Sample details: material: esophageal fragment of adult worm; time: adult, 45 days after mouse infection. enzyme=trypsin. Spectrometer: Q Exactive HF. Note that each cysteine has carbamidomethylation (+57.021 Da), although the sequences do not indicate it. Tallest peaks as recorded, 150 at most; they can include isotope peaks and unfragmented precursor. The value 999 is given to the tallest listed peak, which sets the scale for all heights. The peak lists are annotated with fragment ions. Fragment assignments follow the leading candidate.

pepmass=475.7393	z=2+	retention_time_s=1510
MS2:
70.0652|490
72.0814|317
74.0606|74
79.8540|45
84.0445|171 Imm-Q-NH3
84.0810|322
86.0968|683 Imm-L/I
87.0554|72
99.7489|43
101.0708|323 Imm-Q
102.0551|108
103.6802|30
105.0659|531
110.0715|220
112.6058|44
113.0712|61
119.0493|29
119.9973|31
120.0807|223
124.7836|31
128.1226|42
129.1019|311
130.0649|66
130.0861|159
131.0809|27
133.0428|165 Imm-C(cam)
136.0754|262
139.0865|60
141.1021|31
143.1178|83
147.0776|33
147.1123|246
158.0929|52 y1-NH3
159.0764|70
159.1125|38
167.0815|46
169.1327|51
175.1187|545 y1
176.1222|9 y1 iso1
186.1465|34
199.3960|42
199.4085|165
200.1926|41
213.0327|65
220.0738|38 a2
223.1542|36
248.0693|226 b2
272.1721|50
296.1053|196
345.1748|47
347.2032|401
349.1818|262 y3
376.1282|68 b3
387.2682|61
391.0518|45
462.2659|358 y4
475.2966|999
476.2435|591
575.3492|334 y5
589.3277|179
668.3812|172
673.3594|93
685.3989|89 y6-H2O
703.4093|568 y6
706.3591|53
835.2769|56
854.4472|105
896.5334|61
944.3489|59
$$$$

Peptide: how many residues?
Peptide length = 8 residues.

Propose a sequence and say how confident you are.
- SCQIISSR | 99%

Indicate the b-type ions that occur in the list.
b2 and b3.